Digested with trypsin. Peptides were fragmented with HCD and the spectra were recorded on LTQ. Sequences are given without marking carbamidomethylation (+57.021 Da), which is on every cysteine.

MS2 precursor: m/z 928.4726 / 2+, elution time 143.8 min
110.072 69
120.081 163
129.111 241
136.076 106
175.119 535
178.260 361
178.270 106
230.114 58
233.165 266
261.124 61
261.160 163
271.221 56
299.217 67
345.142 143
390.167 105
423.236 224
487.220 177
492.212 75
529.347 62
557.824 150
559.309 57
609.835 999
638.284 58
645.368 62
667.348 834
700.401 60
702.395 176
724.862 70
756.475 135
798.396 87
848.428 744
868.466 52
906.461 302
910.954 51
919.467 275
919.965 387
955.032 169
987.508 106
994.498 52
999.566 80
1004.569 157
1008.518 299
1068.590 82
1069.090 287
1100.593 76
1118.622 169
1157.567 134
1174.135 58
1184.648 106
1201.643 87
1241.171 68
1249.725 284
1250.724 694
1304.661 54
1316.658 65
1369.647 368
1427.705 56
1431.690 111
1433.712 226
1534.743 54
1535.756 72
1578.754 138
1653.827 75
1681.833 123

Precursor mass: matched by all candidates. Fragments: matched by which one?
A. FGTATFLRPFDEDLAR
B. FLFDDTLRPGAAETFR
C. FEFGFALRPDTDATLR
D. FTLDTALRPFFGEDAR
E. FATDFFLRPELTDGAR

B, sequence FLFDDTLRPGAAETFR. Looking at matched b and y ions, we get 2 for A, 14 for B, 2 for C, 2 for D and 2 for E.

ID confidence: 99%
Assigned peaks:
175.119 y1
423.236 y3
848.428 y8
559.309 y10++
609.835 y11++
667.348 y12++
724.862 y13++
798.396 y14++
261.160 b2
638.284 b5
1008.518 b8
1304.661 b12
1433.712 b13
1681.833 b15
987.508 y9-NH3
1100.593 y10-NH3
1201.643 y11-NH3
1316.658 y12-NH3
1431.690 y13-NH3
1578.754 y14-NH3
233.165 a2
1653.827 a15
919.467 precursor-H2O++
919.965 precursor-NH3++
120.081 F immonium